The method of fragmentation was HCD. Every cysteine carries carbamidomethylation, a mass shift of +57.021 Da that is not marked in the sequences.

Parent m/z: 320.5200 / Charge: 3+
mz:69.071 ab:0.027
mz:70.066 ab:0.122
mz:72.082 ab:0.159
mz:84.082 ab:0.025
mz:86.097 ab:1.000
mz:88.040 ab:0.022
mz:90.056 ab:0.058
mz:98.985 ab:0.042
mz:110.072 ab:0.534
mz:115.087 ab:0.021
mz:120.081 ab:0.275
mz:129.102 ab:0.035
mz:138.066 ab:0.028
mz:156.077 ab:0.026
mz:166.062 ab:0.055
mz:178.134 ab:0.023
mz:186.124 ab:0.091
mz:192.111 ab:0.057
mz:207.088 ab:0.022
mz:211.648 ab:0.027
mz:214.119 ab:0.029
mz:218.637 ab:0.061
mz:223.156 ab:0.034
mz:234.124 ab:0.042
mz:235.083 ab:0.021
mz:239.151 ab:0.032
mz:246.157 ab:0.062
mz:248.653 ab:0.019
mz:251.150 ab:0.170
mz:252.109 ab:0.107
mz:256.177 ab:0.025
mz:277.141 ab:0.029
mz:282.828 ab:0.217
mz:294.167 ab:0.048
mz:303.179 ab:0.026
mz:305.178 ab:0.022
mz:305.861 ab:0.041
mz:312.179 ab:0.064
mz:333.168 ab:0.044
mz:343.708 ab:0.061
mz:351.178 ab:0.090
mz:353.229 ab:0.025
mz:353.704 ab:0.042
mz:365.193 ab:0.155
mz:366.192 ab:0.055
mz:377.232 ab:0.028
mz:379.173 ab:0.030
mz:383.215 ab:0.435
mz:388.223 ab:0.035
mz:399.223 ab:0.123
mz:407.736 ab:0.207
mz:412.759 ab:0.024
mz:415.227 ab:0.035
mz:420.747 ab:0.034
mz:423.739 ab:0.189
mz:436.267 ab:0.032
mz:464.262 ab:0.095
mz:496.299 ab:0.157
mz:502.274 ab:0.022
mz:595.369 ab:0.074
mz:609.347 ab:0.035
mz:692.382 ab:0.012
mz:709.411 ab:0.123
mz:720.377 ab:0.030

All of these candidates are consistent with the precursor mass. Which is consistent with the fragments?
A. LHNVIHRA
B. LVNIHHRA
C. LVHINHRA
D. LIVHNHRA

Choose A, LHNVIHRA.

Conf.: highly likely
Assigned peaks:
86.097 immonium L/I
110.072 immonium H
383.215 y3
282.828 y7³⁺
423.739 y7²⁺
251.150 b2
72.082 immonium V
496.299 y4
365.193 b3
709.411 y6
252.109 internal-HN
464.262 b4
186.124 internal-NV-CO
351.178 internal-HNV
595.369 y5
246.157 y2
90.056 y1
192.111 y3²⁺
366.192 y3-NH3
294.167 internal-HR
415.227 y7-NH3²⁺
223.156 a2
436.267 a4
214.119 internal-NV
248.653 y4²⁺
692.382 y6-NH3